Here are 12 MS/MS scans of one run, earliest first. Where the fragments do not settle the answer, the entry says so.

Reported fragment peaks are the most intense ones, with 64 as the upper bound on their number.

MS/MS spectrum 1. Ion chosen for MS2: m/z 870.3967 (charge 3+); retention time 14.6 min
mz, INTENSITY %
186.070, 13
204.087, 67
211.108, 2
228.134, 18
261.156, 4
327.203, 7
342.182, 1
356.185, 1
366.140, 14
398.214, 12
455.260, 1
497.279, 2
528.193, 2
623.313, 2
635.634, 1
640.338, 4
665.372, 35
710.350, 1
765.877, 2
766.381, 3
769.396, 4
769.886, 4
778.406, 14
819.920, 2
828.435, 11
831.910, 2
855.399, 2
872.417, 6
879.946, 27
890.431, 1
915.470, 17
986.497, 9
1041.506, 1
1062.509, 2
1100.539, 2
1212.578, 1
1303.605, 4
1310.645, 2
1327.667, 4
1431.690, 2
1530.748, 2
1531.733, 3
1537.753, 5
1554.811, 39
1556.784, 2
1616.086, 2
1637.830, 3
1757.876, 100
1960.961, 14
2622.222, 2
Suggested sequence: VQVQN(+1054.37)ASYPAVHNK
Probability: 90%
PTMs: an N-glycan of composition HexNAc2Hex4 on N5
Chemical formula: C108H173N23O51
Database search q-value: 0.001
Stretches of unproven order: V1-Q2, P9-A10, N13-K14
Labelled peaks:
HexNAc oxonium	204.09
b2-NH3	211.11
b2	228.13
y2	261.16
b3	327.20
HexHexNAc oxonium	366.14
y3	398.21
b4	455.26
y4	497.28
Hex2HexNAc oxonium	528.19
b6-NH3	623.31
b6	640.34
y6	665.37
b7-NH3	710.35
y7	828.44
b8-H2O	872.42
b8	890.43
y8	915.47
y9	986.50
b10-NH3	1041.51
y10	1100.54
y12-NH3	1310.65
y12	1327.67
Y0	1554.81
Y1	1757.88
Y2	1960.96

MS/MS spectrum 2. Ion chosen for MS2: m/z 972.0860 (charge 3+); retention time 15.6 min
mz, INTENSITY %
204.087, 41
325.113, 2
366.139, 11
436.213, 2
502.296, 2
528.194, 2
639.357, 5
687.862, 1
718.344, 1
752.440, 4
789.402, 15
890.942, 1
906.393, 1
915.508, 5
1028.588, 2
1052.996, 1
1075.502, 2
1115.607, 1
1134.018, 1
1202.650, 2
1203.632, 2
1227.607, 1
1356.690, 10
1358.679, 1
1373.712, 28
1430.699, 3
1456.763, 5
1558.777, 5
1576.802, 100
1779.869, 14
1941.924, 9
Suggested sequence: GN(+1540.53)SSLYLHQNIK
Probability: 90%
PTMs: an N-glycan of composition HexNAc2Hex7 on N2
Chemical formula: C118H192N20O64
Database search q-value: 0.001
Stretches of unproven order: G1-N2, Q9-I11
Labelled peaks:
HexNAc oxonium	204.09
HexHexNAc oxonium	366.14
y4	502.30
Hex2HexNAc oxonium	528.19
y5	639.36
b7-NH3	718.34
y6	752.44
y7	915.51
y8	1028.59
y9	1115.61
y10	1202.65
b11	1227.61
Y0	1373.71
Y1	1576.80
Y2	1779.87
Y3	1941.92

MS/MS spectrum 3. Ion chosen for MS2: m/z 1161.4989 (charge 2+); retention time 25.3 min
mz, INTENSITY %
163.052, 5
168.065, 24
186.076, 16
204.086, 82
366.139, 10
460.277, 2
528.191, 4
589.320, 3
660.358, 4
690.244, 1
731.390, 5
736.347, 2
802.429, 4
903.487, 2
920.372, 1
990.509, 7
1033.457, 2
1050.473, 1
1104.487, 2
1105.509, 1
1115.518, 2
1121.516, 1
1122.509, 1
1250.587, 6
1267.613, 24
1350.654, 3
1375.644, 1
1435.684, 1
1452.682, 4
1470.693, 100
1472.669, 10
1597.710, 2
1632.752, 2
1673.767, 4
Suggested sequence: YN(+1054.37)STAAAEELAK
Probability: 90%
PTMs: an N-glycan of composition HexNAc2Hex4 on N2
Chemical formula: C94H152N16O51
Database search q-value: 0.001
Stretches of unproven order: Y1-N2, E9-L10
Labelled peaks:
HexNAc-2H2O oxonium	168.07
HexNAc-H2O oxonium	186.08
HexNAc oxonium	204.09
HexHexNAc oxonium	366.14
y4	460.28
Hex2HexNAc oxonium	528.19
y5	589.32
y6	660.36
y7	731.39
y8	802.43
y9	903.49
b9-NH3	920.37
y10	990.51
b10-NH3	1033.46
b10	1050.47
b11-NH3	1104.49
b11	1121.52
b11 isotope	1122.51
Y0	1267.61
Y1	1470.69
Y2	1673.77

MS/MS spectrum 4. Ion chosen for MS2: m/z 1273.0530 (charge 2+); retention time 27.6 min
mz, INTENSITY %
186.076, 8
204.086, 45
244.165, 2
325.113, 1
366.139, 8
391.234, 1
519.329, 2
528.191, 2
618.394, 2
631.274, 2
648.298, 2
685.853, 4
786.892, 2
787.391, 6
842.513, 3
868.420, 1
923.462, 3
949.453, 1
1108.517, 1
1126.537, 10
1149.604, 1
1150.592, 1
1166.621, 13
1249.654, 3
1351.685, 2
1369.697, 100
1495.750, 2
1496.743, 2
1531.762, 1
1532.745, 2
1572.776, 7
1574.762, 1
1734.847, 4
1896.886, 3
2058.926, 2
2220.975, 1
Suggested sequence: GN(+1378.48)FTEVKFPK
Probability: 90%
PTMs: an N-glycan of composition HexNAc2Hex6 on N2
Chemical formula: C107H169N15O55
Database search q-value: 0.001
Stretches of unproven order: G1-E5, P9-K10
Labelled peaks:
HexNAc-H2O oxonium	186.08
HexNAc oxonium	204.09
y2	244.17
HexHexNAc oxonium	366.14
y3	391.23
y4	519.33
Hex2HexNAc oxonium	528.19
y5	618.39
b6-NH3	631.27
b6	648.30
Y2 2+	786.89
b8	923.46
Y0	1166.62
Y1	1369.70
Y2	1572.78
Y4	1896.89
Y5	2058.93

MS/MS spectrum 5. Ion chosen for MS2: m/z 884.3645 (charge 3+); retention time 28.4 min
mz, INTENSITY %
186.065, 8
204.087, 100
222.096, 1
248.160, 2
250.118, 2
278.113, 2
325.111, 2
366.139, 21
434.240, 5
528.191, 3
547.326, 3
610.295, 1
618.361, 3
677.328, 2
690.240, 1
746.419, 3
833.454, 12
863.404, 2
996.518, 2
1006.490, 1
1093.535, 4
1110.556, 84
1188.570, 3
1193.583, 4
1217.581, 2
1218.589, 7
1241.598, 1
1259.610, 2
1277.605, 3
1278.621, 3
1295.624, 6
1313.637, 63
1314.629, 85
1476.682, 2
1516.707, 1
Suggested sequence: N(+1540.53)YSQALWTK
Probability: 90%
PTMs: an N-glycan of composition HexNAc2Hex7 on N1
Chemical formula: C109H171N15O60
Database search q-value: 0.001
Stretches of unproven order: T8-K9
Labelled peaks:
HexNAc oxonium	204.09
y2	248.16
a2	250.12
b2	278.11
HexHexNAc oxonium	366.14
y3	434.24
Hex2HexNAc oxonium	528.19
y4	547.33
y5	618.36
b6	677.33
y6	746.42
y7	833.45
b7	863.40
y8	996.52
Y0	1110.56
Y1	1313.64
Y1 isotope	1314.63
Y2	1516.71

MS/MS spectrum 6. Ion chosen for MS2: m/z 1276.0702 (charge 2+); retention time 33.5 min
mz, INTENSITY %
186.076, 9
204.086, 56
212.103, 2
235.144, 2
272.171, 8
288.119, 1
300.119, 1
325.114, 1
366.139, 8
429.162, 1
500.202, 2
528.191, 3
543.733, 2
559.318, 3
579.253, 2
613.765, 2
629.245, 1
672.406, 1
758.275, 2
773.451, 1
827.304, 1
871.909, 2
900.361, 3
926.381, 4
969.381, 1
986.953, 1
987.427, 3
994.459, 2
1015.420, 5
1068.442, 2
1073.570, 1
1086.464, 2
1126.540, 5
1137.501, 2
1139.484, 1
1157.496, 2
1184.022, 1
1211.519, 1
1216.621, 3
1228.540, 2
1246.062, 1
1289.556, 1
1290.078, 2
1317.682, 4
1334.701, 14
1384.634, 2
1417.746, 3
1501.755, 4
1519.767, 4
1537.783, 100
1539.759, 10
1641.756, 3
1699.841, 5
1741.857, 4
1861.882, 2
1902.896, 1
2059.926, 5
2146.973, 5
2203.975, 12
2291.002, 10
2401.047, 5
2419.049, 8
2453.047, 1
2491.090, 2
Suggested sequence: YVAN(+1216.42)NTLSSIPR
Probability: 90%
PTMs: an N-glycan of composition HexNAc2Hex5 on N4
Chemical formula: C104H171N19O54
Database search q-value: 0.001
Stretches of unproven order: Y1-N5, S8-I10, P11-R12
Labelled peaks:
HexNAc-H2O oxonium	186.08
HexNAc oxonium	204.09
a2	235.14
y2	272.17
HexHexNAc oxonium	366.14
Hex2HexNAc oxonium	528.19
y5	559.32
y6	672.41
y7	773.45
Y0	1334.70
Y1	1537.78
Y3	1902.90

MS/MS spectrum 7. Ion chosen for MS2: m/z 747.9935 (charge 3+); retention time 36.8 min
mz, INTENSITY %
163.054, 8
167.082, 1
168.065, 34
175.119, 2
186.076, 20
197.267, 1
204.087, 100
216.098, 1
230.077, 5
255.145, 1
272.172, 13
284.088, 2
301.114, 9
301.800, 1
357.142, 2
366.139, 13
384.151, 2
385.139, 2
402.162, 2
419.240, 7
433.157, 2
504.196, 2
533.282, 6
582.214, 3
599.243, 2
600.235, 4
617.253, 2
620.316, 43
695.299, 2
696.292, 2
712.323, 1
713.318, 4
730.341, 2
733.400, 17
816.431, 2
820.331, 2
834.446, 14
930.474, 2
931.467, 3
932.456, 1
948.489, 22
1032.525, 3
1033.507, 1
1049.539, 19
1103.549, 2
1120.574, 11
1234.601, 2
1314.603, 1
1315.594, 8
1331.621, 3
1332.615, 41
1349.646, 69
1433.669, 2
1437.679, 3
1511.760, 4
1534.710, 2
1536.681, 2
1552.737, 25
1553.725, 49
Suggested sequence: not identified

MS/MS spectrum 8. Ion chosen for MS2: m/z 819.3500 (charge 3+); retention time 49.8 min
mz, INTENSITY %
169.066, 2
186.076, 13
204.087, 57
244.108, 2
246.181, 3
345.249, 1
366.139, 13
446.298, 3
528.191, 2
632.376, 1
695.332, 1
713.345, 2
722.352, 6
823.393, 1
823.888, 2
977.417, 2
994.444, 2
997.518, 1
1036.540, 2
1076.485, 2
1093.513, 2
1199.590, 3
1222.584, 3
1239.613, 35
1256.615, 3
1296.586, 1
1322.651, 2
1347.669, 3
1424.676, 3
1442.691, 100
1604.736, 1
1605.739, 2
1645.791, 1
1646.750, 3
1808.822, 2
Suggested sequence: WGYSN(+1216.42)WTVVK
Probability: 90%
PTMs: an N-glycan of composition HexNAc2Hex5 on N5
Chemical formula: C106H158N16O50
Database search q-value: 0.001
Stretches of unproven order: W1-G2, Y3-N5
Labelled peaks:
HexNAc-H2O oxonium	186.08
HexNAc oxonium	204.09
b2	244.11
y2	246.18
y3	345.25
HexHexNAc oxonium	366.14
y4	446.30
Hex2HexNAc oxonium	528.19
y5	632.38
Y2 2+	823.39
b8-NH3	977.42
b8	994.44
b9-NH3	1076.49
b9	1093.51
Y0	1239.61
Y1	1442.69

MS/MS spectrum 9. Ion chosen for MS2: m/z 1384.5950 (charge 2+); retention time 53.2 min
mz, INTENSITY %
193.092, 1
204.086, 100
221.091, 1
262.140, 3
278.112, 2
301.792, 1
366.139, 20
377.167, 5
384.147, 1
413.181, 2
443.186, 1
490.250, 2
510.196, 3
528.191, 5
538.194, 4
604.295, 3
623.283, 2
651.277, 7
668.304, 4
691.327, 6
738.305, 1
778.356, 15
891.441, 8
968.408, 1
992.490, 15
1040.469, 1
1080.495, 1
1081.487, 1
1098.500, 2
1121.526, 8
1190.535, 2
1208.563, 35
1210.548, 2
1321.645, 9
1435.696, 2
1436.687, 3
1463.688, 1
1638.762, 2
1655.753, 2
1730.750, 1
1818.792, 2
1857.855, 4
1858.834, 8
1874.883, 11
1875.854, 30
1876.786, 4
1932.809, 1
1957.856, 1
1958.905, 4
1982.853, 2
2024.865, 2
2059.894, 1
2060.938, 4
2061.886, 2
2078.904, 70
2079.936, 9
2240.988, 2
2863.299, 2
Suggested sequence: no peptide assigned

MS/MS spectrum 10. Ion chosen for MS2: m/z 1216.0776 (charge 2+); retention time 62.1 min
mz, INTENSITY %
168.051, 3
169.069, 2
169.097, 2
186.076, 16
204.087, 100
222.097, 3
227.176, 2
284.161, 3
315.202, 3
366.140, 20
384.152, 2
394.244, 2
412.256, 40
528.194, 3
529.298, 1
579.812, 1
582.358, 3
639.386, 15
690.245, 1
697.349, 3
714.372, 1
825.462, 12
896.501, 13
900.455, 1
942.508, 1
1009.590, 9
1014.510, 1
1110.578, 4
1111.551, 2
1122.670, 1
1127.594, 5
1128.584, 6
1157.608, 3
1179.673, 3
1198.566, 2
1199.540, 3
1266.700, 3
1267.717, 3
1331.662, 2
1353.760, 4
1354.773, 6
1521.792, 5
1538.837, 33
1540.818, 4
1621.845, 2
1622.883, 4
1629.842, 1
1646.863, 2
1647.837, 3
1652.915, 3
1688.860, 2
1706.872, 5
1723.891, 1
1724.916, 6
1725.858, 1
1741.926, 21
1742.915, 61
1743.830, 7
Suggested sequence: N(+892.32)ASSGLLAWGGLPPAK
Probability: 90%
PTMs: an N-glycan of composition HexNAc2Hex3 on N1
Chemical formula: C104H167N21O45
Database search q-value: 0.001
Stretches of unproven order: N1-A2, P14-K16
Labelled peaks:
internal PA	169.10
HexNAc-H2O oxonium	186.08
HexNAc oxonium	204.09
internal LL	227.18
y3	315.20
HexHexNAc oxonium	366.14
y4-H2O	394.24
y4	412.26
Hex2HexNAc oxonium	528.19
y6	582.36
y7	639.39
b8-NH3	697.35
b8	714.37
y8	825.46
y9	896.50
b9	900.46
y10	1009.59
b11	1014.51
b12-NH3	1110.58
y11	1122.67
b12	1127.59
y12	1179.67
y13	1266.70
y14	1353.76
y14 isotope	1354.77
Y0	1538.84
Y1	1741.93

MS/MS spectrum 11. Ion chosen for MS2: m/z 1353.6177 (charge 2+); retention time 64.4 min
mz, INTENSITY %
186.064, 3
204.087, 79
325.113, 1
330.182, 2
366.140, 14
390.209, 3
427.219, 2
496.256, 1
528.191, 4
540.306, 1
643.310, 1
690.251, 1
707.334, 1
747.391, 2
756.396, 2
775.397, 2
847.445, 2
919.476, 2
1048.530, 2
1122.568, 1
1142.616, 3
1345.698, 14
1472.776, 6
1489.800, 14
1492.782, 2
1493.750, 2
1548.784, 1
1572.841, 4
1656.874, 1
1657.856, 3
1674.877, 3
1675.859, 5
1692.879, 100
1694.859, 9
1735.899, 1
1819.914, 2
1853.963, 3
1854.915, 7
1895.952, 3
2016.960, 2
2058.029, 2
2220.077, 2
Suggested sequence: unknown

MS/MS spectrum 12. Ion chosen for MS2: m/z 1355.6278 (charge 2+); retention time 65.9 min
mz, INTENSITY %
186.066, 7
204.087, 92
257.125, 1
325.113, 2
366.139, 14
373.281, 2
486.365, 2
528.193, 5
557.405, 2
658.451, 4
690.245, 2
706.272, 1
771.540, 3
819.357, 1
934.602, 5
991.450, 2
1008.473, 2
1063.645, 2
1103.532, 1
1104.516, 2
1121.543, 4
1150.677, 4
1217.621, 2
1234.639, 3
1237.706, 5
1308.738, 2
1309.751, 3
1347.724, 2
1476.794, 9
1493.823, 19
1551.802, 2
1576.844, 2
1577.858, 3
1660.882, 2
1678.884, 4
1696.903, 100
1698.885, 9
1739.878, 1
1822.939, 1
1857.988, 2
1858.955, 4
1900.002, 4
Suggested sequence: AN(+1216.42)ASSEYLTALLIK
Probability: 90%
PTMs: an N-glycan of composition HexNAc2Hex5 on N2
Chemical formula: C113H188N18O57
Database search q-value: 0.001
Stretches of unproven order: A1-N2
Labelled peaks:
HexNAc oxonium	204.09
b3	257.13
HexHexNAc oxonium	366.14
y3	373.28
y4	486.37
Hex2HexNAc oxonium	528.19
y5	557.41
y6	658.45
b7-NH3	706.27
y7	771.54
b8-NH3	819.36
y8	934.60
b10-NH3	991.45
b10	1008.47
y9	1063.65
b11-H2O	1103.53
b11-NH3	1104.52
b11	1121.54
y10	1150.68
b12-NH3	1217.62
b12	1234.64
y11	1237.71
y12	1308.74
y12 isotope	1309.75
b13	1347.72
Y0	1493.82
Y1	1696.90
Y2	1900.00

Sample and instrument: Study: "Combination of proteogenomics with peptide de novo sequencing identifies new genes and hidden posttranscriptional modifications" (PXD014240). The sample analysed here came from Sordaria macrospora. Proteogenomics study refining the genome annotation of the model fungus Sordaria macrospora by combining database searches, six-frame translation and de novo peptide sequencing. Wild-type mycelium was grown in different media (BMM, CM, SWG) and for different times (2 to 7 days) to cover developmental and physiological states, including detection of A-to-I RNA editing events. Experimental condition: strain: R19027 (wild type); genotype: wild type; genome: PRJNA391581; material: mycelium; time: 7 days; medium: BMM liquid medium; method: trypsin digestion, pH 8. Enzymatic digestion was performed using trypsin.